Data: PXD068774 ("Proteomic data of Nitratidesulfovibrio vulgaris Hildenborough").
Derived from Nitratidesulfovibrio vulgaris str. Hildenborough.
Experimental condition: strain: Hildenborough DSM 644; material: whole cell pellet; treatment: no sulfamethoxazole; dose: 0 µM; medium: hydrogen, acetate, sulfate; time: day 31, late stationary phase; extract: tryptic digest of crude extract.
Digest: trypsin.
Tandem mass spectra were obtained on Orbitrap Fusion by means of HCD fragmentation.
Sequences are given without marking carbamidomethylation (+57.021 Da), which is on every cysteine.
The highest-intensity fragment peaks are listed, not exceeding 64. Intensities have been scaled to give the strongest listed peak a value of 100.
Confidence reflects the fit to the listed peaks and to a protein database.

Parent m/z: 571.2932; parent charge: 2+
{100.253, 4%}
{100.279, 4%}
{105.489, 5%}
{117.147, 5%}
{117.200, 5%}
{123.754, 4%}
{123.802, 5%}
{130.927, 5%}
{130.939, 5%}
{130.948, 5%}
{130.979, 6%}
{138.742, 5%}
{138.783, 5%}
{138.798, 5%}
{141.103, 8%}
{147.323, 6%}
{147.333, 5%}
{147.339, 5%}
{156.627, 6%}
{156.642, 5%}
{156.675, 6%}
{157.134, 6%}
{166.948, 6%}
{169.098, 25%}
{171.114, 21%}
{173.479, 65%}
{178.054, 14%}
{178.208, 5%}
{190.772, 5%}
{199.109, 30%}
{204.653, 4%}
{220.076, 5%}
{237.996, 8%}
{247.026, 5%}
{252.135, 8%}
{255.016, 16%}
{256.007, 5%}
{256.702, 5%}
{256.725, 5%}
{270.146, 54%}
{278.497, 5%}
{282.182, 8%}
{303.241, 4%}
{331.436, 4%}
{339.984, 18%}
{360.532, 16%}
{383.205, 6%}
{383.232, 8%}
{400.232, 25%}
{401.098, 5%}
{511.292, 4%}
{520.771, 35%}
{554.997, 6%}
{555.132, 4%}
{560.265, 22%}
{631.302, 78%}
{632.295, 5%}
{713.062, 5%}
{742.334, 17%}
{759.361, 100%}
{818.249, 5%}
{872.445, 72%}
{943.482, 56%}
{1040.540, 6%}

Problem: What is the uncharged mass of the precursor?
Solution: 1140.572 Da, i.e. (m/z − 1.00728) × 2.

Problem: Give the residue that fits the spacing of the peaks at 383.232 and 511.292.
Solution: Delta = 128.060; match: glutamine (Q) (residue mass 128.059).

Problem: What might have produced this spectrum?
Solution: TPALQACPQR
Reliability: 0.99

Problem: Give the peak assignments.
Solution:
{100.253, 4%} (?)
{100.279, 4%} (?)
{105.489, 5%} (?)
{117.147, 5%} (?)
{117.200, 5%} (?)
{123.754, 4%} (?)
{123.802, 5%} (?)
{130.927, 5%} (?)
{130.939, 5%} (?)
{130.948, 5%} (?)
{130.979, 6%} (?)
{138.742, 5%} (?)
{138.783, 5%} (?)
{138.798, 5%} (?)
{141.103, 8%} (int(PA-CO))
{147.323, 6%} (?)
{147.333, 5%} (?)
{147.339, 5%} (?)
{156.627, 6%} (?)
{156.642, 5%} (?)
{156.675, 6%} (?)
{157.134, 6%} (?)
{166.948, 6%} (?)
{169.098, 25%} (int(PA))
{171.114, 21%} (a_2)
{173.479, 65%} (?)
{178.054, 14%} (?)
{178.208, 5%} (?)
{190.772, 5%} (?)
{199.109, 30%} (b_2)
{204.653, 4%} (?)
{220.076, 5%} (?)
{237.996, 8%} (?)
{247.026, 5%} (?)
{252.135, 8%} (b_3-H2O)
{255.016, 16%} (?)
{256.007, 5%} (?)
{256.702, 5%} (?)
{256.725, 5%} (?)
{270.146, 54%} (b_3)
{278.497, 5%} (?)
{282.182, 8%} (int(PAL))
{303.241, 4%} (?)
{331.436, 4%} (?)
{339.984, 18%} (?)
{360.532, 16%} (?)
{383.205, 6%} (y_3-NH3)
{383.232, 8%} (b_4)
{400.232, 25%} (y_3)
{401.098, 5%} (?)
{511.292, 4%} (b_5)
{520.771, 35%} (y_9^2)
{554.997, 6%} (?)
{555.132, 4%} (?)
{560.265, 22%} (y_4)
{631.302, 78%} (y_5)
{632.295, 5%} (?)
{713.062, 5%} (?)
{742.334, 17%} (y_6-NH3)
{759.361, 100%} (y_6)
{818.249, 5%} (?)
{872.445, 72%} (y_7)
{943.482, 56%} (y_8)
{1040.540, 6%} (y_9)

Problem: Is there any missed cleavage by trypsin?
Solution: Count: 0.

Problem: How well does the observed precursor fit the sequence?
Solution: Referenced to the computed m/z of 571.2928, the error is +0.8 ppm.

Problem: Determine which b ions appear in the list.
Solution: b2, b3, b4 and b5.

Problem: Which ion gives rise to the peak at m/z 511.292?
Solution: The ion b_5 gives the peak at m/z 511.292; it corresponds to the first 5 residues (TPALQ), charge 1+.